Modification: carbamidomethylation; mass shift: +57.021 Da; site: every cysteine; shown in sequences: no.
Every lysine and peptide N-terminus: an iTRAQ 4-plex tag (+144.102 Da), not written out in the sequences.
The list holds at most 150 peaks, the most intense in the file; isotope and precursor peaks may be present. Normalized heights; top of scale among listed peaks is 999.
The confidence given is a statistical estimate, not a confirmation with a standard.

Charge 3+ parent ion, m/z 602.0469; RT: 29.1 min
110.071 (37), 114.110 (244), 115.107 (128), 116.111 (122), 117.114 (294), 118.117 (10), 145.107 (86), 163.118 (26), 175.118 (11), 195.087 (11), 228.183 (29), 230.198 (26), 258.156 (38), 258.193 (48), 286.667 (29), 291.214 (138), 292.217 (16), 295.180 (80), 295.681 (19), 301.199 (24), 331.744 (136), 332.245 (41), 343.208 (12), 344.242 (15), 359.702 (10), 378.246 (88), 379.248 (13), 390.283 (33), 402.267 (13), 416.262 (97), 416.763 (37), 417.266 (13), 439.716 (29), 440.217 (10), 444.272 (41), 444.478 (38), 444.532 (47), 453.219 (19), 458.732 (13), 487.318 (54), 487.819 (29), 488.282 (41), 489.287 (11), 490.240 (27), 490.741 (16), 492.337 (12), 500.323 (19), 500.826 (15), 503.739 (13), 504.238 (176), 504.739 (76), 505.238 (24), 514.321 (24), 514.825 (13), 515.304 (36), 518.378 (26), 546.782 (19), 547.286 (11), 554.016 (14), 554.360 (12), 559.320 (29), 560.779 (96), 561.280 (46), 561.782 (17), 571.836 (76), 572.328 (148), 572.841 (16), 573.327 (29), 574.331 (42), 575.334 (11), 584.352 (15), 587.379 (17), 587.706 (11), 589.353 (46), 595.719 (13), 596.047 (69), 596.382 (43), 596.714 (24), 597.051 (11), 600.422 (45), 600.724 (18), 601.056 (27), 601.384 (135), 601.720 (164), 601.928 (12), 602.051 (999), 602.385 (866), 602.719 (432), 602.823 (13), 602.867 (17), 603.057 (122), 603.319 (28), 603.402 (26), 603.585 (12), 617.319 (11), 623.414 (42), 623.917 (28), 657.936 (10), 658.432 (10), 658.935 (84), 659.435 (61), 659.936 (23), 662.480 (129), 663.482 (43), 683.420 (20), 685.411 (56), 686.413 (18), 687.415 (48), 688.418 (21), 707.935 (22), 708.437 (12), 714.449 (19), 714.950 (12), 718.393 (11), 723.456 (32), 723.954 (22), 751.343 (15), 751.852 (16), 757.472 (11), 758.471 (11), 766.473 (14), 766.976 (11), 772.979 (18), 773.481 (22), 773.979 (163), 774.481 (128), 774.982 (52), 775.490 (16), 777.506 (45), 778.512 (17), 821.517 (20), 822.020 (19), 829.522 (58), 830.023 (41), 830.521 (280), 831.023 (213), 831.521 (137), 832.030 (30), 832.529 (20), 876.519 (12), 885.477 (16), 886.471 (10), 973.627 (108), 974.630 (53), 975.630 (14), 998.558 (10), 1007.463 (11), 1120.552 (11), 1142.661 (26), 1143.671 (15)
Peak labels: reporter at 114.110; reporter at 115.107; reporter at 116.111; reporter at 117.114; reporter M+1 at 118.117; intact tag at 145.107; a1+ at 230.198; b1+ at 258.193; y1+ at 291.214; y1+ M+1 at 292.217; y3++ at 331.744; y3++ M+1 at 332.245; y2+ at 390.283; b5++ at 416.262; b5++ M+1 at 416.763; b5++ M+2 at 417.266; y6++ at 487.318; y6++ M+1 at 487.819; b3+ at 488.282; b3+ M+1 at 489.287; b7++ at 514.321; b7++ M+1 at 514.825; b4+ at 559.320; b8++ at 571.836; int. TEAK at 574.331; int. TEAK M+1 at 575.334; int. KPVD at 584.352; prec-H2O+++ at 596.047; prec-H2O+++ M+1 at 596.382; prec-H2O+++ M+2 at 596.714; prec-H2O+++ M+3 at 597.051; prec+++ at 602.051; prec+++ M+1 at 602.385; prec+++ M+2 at 602.719; prec+++ M+3 at 603.057; y7++ at 623.414; y7++ M+1 at 623.917; y8++ at 658.935; y8++ M+1 at 659.435; y8++ M+2 at 659.936; y3+ at 662.480; y3+ M+1 at 663.482; int. PVDKV at 683.420; b9++ at 707.935; b9++ M+1 at 708.437; y9-H2O++ at 714.449; y9-H2O++ M+1 at 714.950; y9++ at 723.456; y9++ M+1 at 723.954; b10++ at 757.472; y10++ at 773.979; y10++ M+1 at 774.481; y10++ M+2 at 774.982; y10++ M+3 at 775.490; y4+ at 777.506; y4+ M+1 at 778.512; y6+ at 973.627; y6+ M+1 at 974.630; y6+ M+2 at 975.630; b8+ at 1142.661; b8+ M+1 at 1143.671
Sequence: LTEAKPVDKVK (0.99)
Chemical formula: C71[13C]12H146N18[15N]4O21
Precursor error: -7.1 ppm
Bond coverage: 9 of 10
Protein's organism: Homo sapiens
Measured neutral mass: 1803.119 Da

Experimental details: The biological source of the sample is Homo sapiens. Conditions of this sample: strain: HCT116; material: cells; health: colorectal cancer; itraq mix: metastatic clone (116, 117) vs non-metastatic parent clone (114, 115). The proteins underwent trypsin digestion. Instrument = LTQ Orbitrap Velos.